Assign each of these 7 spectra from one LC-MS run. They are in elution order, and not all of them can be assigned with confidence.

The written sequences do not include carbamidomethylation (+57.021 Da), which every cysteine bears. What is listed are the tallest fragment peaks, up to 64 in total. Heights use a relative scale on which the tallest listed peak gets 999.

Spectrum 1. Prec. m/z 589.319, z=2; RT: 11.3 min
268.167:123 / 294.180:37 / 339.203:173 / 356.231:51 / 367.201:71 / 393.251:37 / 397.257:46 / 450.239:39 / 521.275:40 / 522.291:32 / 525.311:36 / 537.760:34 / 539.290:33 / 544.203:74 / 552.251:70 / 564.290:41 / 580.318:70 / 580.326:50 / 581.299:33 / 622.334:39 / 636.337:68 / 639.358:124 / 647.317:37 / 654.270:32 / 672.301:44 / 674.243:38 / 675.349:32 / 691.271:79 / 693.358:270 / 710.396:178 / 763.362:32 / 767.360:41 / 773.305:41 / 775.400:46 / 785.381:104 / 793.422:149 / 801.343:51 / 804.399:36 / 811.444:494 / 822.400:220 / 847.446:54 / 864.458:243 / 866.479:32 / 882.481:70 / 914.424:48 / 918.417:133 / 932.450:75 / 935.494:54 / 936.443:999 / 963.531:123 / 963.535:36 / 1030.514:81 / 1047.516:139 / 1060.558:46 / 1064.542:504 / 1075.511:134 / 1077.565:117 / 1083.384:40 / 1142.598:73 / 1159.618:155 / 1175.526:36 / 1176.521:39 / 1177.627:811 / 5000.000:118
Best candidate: LKNEGNEFVK (secure, 99%)
Monoisotopic mass: 1176.6139 Da
Measured neutral mass: 1176.623 Da
Annotation:
268.167:123 unassigned / 294.180:37 unassigned / 339.203:173 b3-NH3 / 356.231:51 b3 / 367.201:71 unassigned / 393.251:37 y3 / 397.257:46 unassigned / 450.239:39 unassigned / 521.275:40 unassigned / 522.291:32 y4 / 525.311:36 unassigned / 537.760:34 unassigned / 539.290:33 unassigned / 544.203:74 unassigned / 552.251:70 unassigned / 564.290:41 unassigned / 580.318:70 prec-H2O 2+ / 580.326:50 unassigned / 581.299:33 unassigned / 622.334:39 unassigned / 636.337:68 y5 / 639.358:124 unassigned / 647.317:37 unassigned / 654.270:32 unassigned / 672.301:44 unassigned / 674.243:38 unassigned / 675.349:32 y6-H2O / 691.271:79 unassigned / 693.358:270 y6 / 710.396:178 unassigned / 763.362:32 unassigned / 767.360:41 unassigned / 773.305:41 unassigned / 775.400:46 unassigned / 785.381:104 b7 / 793.422:149 unassigned / 801.343:51 unassigned / 804.399:36 y7-H2O / 811.444:494 unassigned / 822.400:220 y7 / 847.446:54 unassigned / 864.458:243 unassigned / 866.479:32 unassigned / 882.481:70 unassigned / 914.424:48 unassigned / 918.417:133 unassigned / 932.450:75 b8 / 935.494:54 unassigned / 936.443:999 y8 / 963.531:123 unassigned / 963.535:36 unassigned / 1030.514:81 unassigned / 1047.516:139 y9-NH3 / 1060.558:46 unassigned / 1064.542:504 y9 / 1075.511:134 unassigned / 1077.565:117 unassigned / 1083.384:40 unassigned / 1142.598:73 unassigned / 1159.618:155 unassigned / 1175.526:36 unassigned / 1176.521:39 unassigned / 1177.627:811 prec / 5000.000:118 unassigned

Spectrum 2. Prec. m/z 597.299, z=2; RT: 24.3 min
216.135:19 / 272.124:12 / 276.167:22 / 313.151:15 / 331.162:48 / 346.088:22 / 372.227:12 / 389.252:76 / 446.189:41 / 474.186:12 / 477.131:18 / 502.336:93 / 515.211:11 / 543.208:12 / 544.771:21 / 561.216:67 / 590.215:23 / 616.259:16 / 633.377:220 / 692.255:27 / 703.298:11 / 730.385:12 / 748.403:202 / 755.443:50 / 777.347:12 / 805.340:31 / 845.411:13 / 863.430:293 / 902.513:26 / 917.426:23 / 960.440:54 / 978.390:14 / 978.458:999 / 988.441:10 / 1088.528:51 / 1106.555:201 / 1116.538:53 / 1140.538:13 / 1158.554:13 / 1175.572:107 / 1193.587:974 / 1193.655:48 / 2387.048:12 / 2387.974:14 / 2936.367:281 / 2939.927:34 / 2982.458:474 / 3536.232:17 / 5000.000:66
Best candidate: SKDDDMLLTR (secure, 99%)
Monoisotopic mass: 1192.5758 Da
Measured neutral mass: 1192.583 Da
Annotation:
216.135:19 b2 / 272.124:12 unassigned / 276.167:22 y2 / 313.151:15 b3-H2O / 331.162:48 b3 / 346.088:22 int DDD / 372.227:12 y3-NH3 / 389.252:76 y3 / 446.189:41 b4 / 474.186:12 int KDDD / 477.131:18 int DDDM / 502.336:93 y4 / 515.211:11 unassigned / 543.208:12 b5-H2O / 544.771:21 y9-H2O 2+ / 561.216:67 b5 / 590.215:23 unassigned / 616.259:16 unassigned / 633.377:220 y5 / 692.255:27 b6 / 703.298:11 unassigned / 730.385:12 unassigned / 748.403:202 y6 / 755.443:50 unassigned / 777.347:12 a7 / 805.340:31 b7 / 845.411:13 unassigned / 863.430:293 y7 / 902.513:26 unassigned / 917.426:23 unassigned / 960.440:54 y8-H2O / 978.390:14 unassigned / 978.458:999 y8 / 988.441:10 unassigned / 1088.528:51 unassigned / 1106.555:201 y9 / 1116.538:53 unassigned / 1140.538:13 unassigned / 1158.554:13 unassigned / 1175.572:107 unassigned / 1193.587:974 prec / 1193.655:48 unassigned / 2387.048:12 unassigned / 2387.974:14 unassigned / 2936.367:281 unassigned / 2939.927:34 unassigned / 2982.458:474 unassigned / 3536.232:17 unassigned / 5000.000:66 unassigned

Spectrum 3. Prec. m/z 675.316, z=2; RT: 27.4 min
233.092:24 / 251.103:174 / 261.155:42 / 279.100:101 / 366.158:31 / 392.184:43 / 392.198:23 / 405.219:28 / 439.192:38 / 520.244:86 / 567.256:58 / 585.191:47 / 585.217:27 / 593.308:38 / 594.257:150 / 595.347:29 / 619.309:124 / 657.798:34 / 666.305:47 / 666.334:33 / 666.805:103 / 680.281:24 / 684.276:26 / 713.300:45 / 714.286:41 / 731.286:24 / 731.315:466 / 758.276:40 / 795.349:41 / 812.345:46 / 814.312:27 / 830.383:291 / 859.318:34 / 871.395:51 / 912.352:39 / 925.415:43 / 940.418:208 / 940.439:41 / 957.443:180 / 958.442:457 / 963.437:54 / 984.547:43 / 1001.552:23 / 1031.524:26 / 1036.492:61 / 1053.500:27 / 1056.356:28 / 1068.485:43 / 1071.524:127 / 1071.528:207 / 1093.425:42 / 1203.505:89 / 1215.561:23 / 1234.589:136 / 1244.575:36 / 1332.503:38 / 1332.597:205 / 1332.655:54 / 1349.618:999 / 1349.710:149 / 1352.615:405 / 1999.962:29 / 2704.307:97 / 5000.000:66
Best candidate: DYIQVHDSMNK (secure, 99%)
Monoisotopic mass: 1348.6082 Da
Source protein: MYND-type domain-containing protein (BJG266_LOCUS32831, A0A815Z5K1)
Measured neutral mass: 1348.617 Da
Annotation:
233.092:24 unassigned / 251.103:174 a2 / 261.155:42 y2 / 279.100:101 b2 / 366.158:31 y6 2+ / 392.184:43 b3 / 392.198:23 y3 / 405.219:28 unassigned / 439.192:38 int VHDS / 520.244:86 b4 / 567.256:58 unassigned / 585.191:47 unassigned / 585.217:27 unassigned / 593.308:38 unassigned / 594.257:150 y5 / 595.347:29 unassigned / 619.309:124 b5 / 657.798:34 unassigned / 666.305:47 prec-H2O 2+ / 666.334:33 unassigned / 666.805:103 prec-NH3 2+ / 680.281:24 unassigned / 684.276:26 unassigned / 713.300:45 y6-H2O / 714.286:41 y6-NH3 / 731.286:24 unassigned / 731.315:466 y6 / 758.276:40 unassigned / 795.349:41 unassigned / 812.345:46 unassigned / 814.312:27 unassigned / 830.383:291 y7 / 859.318:34 unassigned / 871.395:51 b7 / 912.352:39 unassigned / 925.415:43 unassigned / 940.418:208 b8-H2O / 940.439:41 y8-H2O / 957.443:180 unassigned / 958.442:457 b8 / 963.437:54 unassigned / 984.547:43 unassigned / 1001.552:23 unassigned / 1031.524:26 unassigned / 1036.492:61 unassigned / 1053.500:27 y9-H2O / 1056.356:28 unassigned / 1068.485:43 unassigned / 1071.524:127 y9 / 1071.528:207 unassigned / 1093.425:42 unassigned / 1203.505:89 b10 / 1215.561:23 unassigned / 1234.589:136 y10 / 1244.575:36 unassigned / 1332.503:38 unassigned / 1332.597:205 unassigned / 1332.655:54 unassigned / 1349.618:999 prec / 1349.710:149 unassigned / 1352.615:405 unassigned / 1999.962:29 unassigned / 2704.307:97 unassigned / 5000.000:66 unassigned

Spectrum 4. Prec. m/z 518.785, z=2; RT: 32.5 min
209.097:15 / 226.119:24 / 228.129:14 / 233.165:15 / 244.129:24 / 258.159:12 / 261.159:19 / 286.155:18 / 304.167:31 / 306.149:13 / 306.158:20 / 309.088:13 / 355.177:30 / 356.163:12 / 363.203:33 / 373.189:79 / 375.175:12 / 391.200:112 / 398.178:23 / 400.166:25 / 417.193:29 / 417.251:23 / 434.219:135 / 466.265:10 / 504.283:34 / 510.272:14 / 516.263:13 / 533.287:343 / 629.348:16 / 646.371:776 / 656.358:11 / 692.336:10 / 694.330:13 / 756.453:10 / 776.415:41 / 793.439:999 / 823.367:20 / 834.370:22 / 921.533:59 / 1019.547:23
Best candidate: DKFLVQMR (secure, 99%)
Monoisotopic mass: 1035.5535 Da
Measured neutral mass: 1035.555 Da
Annotation:
209.097:15 unassigned / 226.119:24 b2-H2O / 228.129:14 unassigned / 233.165:15 int FL-CO / 244.129:24 b2 / 258.159:12 unassigned / 261.159:19 int FL / 286.155:18 unassigned / 304.167:31 unassigned / 306.149:13 unassigned / 306.158:20 y2 / 309.088:13 unassigned / 355.177:30 unassigned / 356.163:12 unassigned / 363.203:33 a3 / 373.189:79 b3-H2O / 375.175:12 unassigned / 391.200:112 b3 / 398.178:23 unassigned / 400.166:25 unassigned / 417.193:29 y3-NH3 / 417.251:23 unassigned / 434.219:135 y3 / 466.265:10 unassigned / 504.283:34 b4 / 510.272:14 prec-NH3 2+ / 516.263:13 y4-NH3 / 533.287:343 y4 / 629.348:16 y5-NH3 / 646.371:776 y5 / 656.358:11 unassigned / 692.336:10 unassigned / 694.330:13 unassigned / 756.453:10 unassigned / 776.415:41 y6-NH3 / 793.439:999 y6 / 823.367:20 unassigned / 834.370:22 unassigned / 921.533:59 y7 / 1019.547:23 unassigned

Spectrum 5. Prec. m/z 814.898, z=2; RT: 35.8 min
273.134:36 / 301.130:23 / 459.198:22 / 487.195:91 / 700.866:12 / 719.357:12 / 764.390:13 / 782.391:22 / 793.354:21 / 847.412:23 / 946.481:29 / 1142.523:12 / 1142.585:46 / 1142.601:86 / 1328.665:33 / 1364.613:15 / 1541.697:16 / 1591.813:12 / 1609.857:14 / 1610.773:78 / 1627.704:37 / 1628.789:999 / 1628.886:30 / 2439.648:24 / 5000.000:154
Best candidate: HYGEPVVQACLEAR (probable, 90%)
Monoisotopic mass: 1627.7777 Da
Measured neutral mass: 1627.781 Da
Annotation:
273.134:36 a2 / 301.130:23 b2 / 459.198:22 a4 / 487.195:91 b4 / 700.866:12 unassigned / 719.357:12 y6 / 764.390:13 unassigned / 782.391:22 b7 / 793.354:21 unassigned / 847.412:23 y7 / 946.481:29 y8 / 1142.523:12 unassigned / 1142.585:46 unassigned / 1142.601:86 y10 / 1328.665:33 y12 / 1364.613:15 unassigned / 1541.697:16 unassigned / 1591.813:12 unassigned / 1609.857:14 unassigned / 1610.773:78 unassigned / 1627.704:37 unassigned / 1628.789:999 prec / 1628.886:30 unassigned / 2439.648:24 unassigned / 5000.000:154 unassigned

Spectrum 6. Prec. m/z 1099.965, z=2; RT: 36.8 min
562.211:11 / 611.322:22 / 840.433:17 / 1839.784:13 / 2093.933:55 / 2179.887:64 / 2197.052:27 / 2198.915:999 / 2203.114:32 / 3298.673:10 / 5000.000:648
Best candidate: CAQMAYCNSSWTQGHIER (uncertain, 60%)
Measured neutral mass: 2197.915 Da
Annotation:
562.211:11 b5 / 611.322:22 y5 / 840.433:17 y7 / 1839.784:13 y15 / 2093.933:55 unassigned / 2179.887:64 unassigned / 2197.052:27 unassigned / 2198.915:999 prec / 2203.114:32 unassigned / 3298.673:10 unassigned / 5000.000:648 unassigned

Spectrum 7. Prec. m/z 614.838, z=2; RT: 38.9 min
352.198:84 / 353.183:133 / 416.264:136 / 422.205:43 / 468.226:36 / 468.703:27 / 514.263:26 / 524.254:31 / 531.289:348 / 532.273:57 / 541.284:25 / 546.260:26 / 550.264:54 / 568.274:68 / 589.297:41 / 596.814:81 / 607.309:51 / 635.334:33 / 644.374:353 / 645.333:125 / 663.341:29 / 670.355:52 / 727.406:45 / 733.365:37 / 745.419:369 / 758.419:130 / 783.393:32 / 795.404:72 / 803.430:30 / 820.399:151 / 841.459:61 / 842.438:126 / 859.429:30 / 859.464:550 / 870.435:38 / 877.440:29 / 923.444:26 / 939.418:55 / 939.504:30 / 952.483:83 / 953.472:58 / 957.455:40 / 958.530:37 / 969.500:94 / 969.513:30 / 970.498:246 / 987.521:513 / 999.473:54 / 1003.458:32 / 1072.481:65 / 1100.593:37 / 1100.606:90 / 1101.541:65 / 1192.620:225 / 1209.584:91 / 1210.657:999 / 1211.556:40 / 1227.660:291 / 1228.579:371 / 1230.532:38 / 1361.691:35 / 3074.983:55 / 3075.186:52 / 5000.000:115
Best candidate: QLQNTLDQLR (secure, 99%)
Monoisotopic mass: 1227.6571 Da
Measured neutral mass: 1227.661 Da
Annotation:
352.198:84 b3-H2O / 353.183:133 b3-NH3 / 416.264:136 y3 / 422.205:43 unassigned / 468.226:36 unassigned / 468.703:27 unassigned / 514.263:26 y4-NH3 / 524.254:31 unassigned / 531.289:348 y4 / 532.273:57 unassigned / 541.284:25 unassigned / 546.260:26 unassigned / 550.264:54 unassigned / 568.274:68 b5-NH3 / 589.297:41 unassigned / 596.814:81 unassigned / 607.309:51 unassigned / 635.334:33 unassigned / 644.374:353 y5 / 645.333:125 unassigned / 663.341:29 unassigned / 670.355:52 unassigned / 727.406:45 y6-H2O / 733.365:37 unassigned / 745.419:369 y6 / 758.419:130 unassigned / 783.393:32 unassigned / 795.404:72 b7-H2O / 803.430:30 unassigned / 820.399:151 unassigned / 841.459:61 y7-H2O / 842.438:126 y7-NH3 / 859.429:30 unassigned / 859.464:550 y7 / 870.435:38 unassigned / 877.440:29 unassigned / 923.444:26 unassigned / 939.418:55 unassigned / 939.504:30 unassigned / 952.483:83 unassigned / 953.472:58 unassigned / 957.455:40 unassigned / 958.530:37 unassigned / 969.500:94 unassigned / 969.513:30 y8-H2O / 970.498:246 y8-NH3 / 987.521:513 y8 / 999.473:54 unassigned / 1003.458:32 unassigned / 1072.481:65 unassigned / 1100.593:37 unassigned / 1100.606:90 y9 / 1101.541:65 unassigned / 1192.620:225 unassigned / 1209.584:91 unassigned / 1210.657:999 unassigned / 1211.556:40 unassigned / 1227.660:291 unassigned / 1228.579:371 unassigned / 1230.532:38 unassigned / 1361.691:35 unassigned / 3074.983:55 unassigned / 3075.186:52 unassigned / 5000.000:115 unassigned

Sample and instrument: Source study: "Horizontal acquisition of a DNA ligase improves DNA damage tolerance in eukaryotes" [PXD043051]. Source species: Adineta vaga. Sample conditions: material: whole animal soluble protein extract. Peptides were generated by digestion with trypsin. The instrument in this experiment was timsTOF Pro.